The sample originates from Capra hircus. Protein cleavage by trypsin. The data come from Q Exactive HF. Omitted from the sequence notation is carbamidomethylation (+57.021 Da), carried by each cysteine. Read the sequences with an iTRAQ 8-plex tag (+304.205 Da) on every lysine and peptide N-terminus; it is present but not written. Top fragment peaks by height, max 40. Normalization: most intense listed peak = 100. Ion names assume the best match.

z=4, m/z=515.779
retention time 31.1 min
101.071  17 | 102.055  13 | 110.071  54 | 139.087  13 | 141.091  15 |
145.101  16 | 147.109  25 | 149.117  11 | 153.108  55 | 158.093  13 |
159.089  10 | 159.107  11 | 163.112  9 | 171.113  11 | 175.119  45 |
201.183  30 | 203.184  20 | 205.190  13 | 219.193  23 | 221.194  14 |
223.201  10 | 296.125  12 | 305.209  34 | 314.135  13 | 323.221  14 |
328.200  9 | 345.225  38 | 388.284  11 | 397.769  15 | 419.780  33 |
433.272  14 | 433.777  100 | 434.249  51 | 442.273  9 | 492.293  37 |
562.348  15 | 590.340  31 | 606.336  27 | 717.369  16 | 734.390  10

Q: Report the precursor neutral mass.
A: 2059.087 Da [(m/z − 1.00728) × 4].

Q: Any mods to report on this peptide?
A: Yes, the peptide bears oxidation on M6.

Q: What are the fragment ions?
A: y1 +R (175.119) | y3 +GL (345.225) | y4 +F (492.293) | y5 +N (606.336) | y6 +Q (734.390) | b1 +E (434.249) | b2 2+ +K (433.777) | b5 2+ +PTD (590.340) | y1-NH3 (158.093) | y3-NH3 (328.200) | y6-NH3 (717.369) | int. GL (171.113) | int. PTD-H2O (296.125) | int. PTD (314.135) | imm. Q (101.071) | imm. E (102.055) | intact tag (305.209)

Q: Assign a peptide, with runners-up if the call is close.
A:
  EKPTDM[Oxidation]QNFGLR (99%)

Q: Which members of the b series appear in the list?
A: b1, b2 and b5.

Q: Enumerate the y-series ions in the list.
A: y1, y3, y4, y5 and y6.

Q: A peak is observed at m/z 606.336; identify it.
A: The ion at m/z 606.336 is y5, corresponding to the last 5 residues (NFGLR), charge 1+.